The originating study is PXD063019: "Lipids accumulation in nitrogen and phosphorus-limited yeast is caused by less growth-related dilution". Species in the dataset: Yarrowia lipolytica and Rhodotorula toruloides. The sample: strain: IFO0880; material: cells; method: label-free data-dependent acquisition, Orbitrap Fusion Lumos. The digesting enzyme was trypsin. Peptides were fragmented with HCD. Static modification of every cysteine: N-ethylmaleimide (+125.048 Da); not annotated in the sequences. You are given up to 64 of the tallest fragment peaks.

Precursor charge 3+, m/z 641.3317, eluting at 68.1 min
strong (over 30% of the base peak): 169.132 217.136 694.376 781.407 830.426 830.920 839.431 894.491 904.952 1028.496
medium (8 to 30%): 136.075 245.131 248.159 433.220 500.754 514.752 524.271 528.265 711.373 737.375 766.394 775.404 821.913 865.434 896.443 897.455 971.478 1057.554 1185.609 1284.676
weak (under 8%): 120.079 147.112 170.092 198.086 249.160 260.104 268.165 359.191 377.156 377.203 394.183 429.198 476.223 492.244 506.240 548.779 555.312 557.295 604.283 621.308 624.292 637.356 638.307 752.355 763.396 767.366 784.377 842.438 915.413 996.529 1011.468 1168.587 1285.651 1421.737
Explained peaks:
y1 147.112
y2 248.159
y3 377.203
y4 524.271
y5 637.356
y6 694.376
y7 781.407
y8 894.491
y9 1057.554
y10 1185.609
y11 1284.676
y12 1421.737
y12 2+ 711.373
y13 2+ 775.404
y14 2+ 839.431
y15 2+ 904.952
b2 245.131
b5 638.307
b6 737.375
b7 865.434
b7 2+ 433.220
b8 1028.496
b8 2+ 514.752
y3-H2O 359.191
y7-H2O 763.396
y10-NH3 1168.587
y13-H2O 2+ 766.394
y14-H2O 2+ 830.426
y14-NH3 2+ 830.920
y15-NH3 2+ 896.443
b8-NH3 1011.468
b8-NH3 2+ 506.240
a2 217.136
internal-MQ 260.104
internal-QQH 394.183
internal-QYLS 492.244
F immonium 120.079
Y immonium 136.075
First choice: LMQQHVQYLSGLFETK (confident, 99%)
Modified residues: none
Molecular formula: C87H136N22O25S
Monoisotopic mass: 1920.9768 Da
Precursor error: -1.8 ppm
Bonds covered: 15 of 15
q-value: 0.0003
Observed mass: 1920.973 Da